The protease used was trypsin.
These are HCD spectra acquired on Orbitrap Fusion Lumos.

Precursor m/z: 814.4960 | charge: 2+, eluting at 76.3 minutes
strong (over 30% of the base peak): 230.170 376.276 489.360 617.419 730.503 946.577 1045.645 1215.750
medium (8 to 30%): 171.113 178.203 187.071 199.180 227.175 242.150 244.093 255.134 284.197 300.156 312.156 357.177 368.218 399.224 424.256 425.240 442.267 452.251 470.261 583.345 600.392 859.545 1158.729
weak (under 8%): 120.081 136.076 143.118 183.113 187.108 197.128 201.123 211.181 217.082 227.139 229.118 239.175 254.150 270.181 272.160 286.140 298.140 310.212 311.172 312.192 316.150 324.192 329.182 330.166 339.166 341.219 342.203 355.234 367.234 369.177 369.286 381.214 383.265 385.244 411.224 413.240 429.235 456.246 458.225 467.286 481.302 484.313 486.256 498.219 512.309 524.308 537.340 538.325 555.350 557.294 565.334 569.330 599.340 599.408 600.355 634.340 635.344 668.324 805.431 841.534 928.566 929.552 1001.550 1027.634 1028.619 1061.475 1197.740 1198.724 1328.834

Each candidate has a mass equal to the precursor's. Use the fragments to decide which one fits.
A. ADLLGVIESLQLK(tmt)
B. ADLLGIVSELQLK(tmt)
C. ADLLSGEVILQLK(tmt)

Answer: B (ADLLGIVSELQLK(tmt)).

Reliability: 0.99
Explained peaks:
143.118 → internal-LG-CO
171.113 → internal-LG
187.071 → b_2
187.108 → internal-VS
199.180 → internal-LL-CO
201.123 → internal-DL-CO
217.082 → internal-SE
227.175 → internal-LL
229.118 → internal-DL
230.170 → cleaved tag
242.150 → internal-LQ
270.181 → internal-GIV
272.160 → a_3
284.197 → internal-LLG
298.140 → internal-VSE-H2O
300.156 → b_3
312.156 → internal-SEL-H2O
316.150 → internal-VSE
330.166 → internal-SEL
342.203 → internal-DLL
355.234 → internal-LQL
376.276 → y_1
383.265 → internal-LGIV
385.244 → a_4
399.224 → internal-DLLG
413.240 → b_4
429.235 → internal-IVSE
442.267 → a_5
452.251 → b_5-H2O
458.225 → internal-SELQ
470.261 → b_5
489.360 → y_2
555.350 → a_6
565.334 → b_6-H2O
583.345 → b_6
599.408 → y_3-H2O
600.392 → y_3-NH3
617.419 → y_3
730.503 → y_4
841.534 → y_5-H2O
859.545 → y_5
928.566 → y_6-H2O
929.552 → y_6-NH3
946.577 → y_6
1027.634 → y_7-H2O
1028.619 → y_7-NH3
1045.645 → y_7
1158.729 → y_8
1197.740 → y_9-H2O
1198.724 → y_9-NH3
1215.750 → y_9
1328.834 → y_10